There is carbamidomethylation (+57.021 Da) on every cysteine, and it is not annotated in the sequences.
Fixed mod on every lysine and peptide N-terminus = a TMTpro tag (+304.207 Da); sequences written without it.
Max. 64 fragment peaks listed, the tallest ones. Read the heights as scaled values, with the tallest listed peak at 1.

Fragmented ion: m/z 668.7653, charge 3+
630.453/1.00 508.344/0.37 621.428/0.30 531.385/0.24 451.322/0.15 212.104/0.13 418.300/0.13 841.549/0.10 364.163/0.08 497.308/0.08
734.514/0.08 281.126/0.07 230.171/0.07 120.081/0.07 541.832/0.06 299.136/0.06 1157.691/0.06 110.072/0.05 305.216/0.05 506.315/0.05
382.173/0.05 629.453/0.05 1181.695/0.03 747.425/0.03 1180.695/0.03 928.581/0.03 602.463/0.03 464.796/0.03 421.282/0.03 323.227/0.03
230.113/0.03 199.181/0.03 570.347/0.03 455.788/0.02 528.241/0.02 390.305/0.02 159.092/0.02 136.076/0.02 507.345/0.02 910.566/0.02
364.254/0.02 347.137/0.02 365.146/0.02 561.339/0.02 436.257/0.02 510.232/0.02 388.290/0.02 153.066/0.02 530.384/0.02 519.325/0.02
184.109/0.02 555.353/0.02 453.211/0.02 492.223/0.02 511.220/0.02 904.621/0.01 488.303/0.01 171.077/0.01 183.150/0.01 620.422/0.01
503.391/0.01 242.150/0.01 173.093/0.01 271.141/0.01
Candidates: {"LIVPNSTAGLIIGK": "low, 50%", "IIVPNSTAGLIIGK": "low, 50%"}
Leucine and isoleucine cannot be told apart here.
Neutral mass: 2003.274 Da
Explained peaks (best match):
630.453 → b3+
508.344 → y2+
621.428 → y3+
531.385 → b2+
451.322 → y1+
212.104 → int. PN
418.300 → b1+
841.549 → b5+
734.514 → y4+
281.126 → int. PNS-H2O
299.136 → int. PNS
1157.691 → b9+
305.216 → whole tag
928.581 → b6+
602.463 → a3+
230.113 → int. TAG
528.241 → int. PNSTAG
390.305 → a1+
910.566 → b6-H2O+
184.109 → int. PN-CO
904.621 → y6+
503.391 → a2+
242.150 → int. AGL
173.093 → int. TA

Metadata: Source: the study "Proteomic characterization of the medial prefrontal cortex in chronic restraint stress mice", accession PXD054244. The analysed material came from Mus musculus. Conditions of this sample: material: medial prefrontal cortex. The enzyme used for digestion was trypsin. The instrument used was Orbitrap Fusion Lumos.